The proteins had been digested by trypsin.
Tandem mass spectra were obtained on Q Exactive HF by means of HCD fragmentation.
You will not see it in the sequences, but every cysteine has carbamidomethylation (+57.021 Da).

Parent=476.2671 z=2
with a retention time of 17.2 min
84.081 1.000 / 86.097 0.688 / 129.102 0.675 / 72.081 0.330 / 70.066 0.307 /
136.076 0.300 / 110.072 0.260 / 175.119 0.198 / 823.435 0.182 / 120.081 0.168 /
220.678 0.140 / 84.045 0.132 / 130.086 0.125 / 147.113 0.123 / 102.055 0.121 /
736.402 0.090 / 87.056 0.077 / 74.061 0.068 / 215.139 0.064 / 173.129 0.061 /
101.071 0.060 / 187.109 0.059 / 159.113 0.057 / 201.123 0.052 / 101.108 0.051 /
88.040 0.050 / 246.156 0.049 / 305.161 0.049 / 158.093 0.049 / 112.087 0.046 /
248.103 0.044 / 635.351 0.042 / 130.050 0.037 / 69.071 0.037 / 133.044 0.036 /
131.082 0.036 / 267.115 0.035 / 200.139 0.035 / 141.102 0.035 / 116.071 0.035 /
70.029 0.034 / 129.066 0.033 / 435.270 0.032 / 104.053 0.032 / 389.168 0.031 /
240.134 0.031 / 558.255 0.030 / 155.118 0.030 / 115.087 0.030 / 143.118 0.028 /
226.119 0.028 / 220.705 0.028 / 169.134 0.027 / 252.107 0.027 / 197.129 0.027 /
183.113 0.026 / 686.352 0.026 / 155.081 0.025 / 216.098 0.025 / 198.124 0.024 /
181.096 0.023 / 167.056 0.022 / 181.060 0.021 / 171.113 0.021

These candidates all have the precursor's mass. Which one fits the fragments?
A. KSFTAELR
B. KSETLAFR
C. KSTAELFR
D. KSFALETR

Candidate C. Matched b and y ion counts: 3 for A, 3 for B, 5 for C and 3 for D.

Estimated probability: 99%
Assignments:
84.081 imm(K-NH3)
86.097 imm(L/I)
175.119 y1
823.435 y7
120.081 imm(F)
84.045 imm(E-H2O)
102.055 imm(E)
736.402 y6
74.061 imm(T)
101.108 a1
305.161 y2-NH3
158.093 y1-NH3
112.087 imm(R-NH3)
635.351 y5
435.270 y3
389.168 internal STAE
198.124 b2-H2O